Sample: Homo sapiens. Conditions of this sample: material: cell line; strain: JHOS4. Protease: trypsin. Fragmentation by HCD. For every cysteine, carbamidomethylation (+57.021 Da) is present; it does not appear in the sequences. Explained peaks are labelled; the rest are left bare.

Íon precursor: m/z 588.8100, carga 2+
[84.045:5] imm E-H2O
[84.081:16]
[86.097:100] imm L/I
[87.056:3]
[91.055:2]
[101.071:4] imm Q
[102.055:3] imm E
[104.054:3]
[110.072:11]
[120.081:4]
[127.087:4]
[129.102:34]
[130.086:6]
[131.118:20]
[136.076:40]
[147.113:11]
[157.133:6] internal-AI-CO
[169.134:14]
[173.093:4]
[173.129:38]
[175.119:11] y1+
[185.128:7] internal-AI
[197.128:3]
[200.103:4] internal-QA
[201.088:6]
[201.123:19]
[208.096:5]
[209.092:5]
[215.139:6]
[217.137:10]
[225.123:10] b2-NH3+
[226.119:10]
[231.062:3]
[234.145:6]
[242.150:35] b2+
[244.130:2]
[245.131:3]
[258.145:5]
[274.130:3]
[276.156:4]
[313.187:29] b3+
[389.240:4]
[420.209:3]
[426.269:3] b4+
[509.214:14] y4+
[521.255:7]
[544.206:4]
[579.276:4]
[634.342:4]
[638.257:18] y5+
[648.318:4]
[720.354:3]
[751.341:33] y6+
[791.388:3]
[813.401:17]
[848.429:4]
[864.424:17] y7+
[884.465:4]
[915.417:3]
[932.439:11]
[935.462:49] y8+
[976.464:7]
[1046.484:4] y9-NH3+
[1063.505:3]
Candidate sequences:
1) IQAIIESCSR | fairly high
From protein: Nucleolar protein 4-like (NOL4L, Q96MY1) | Organism: Homo sapiens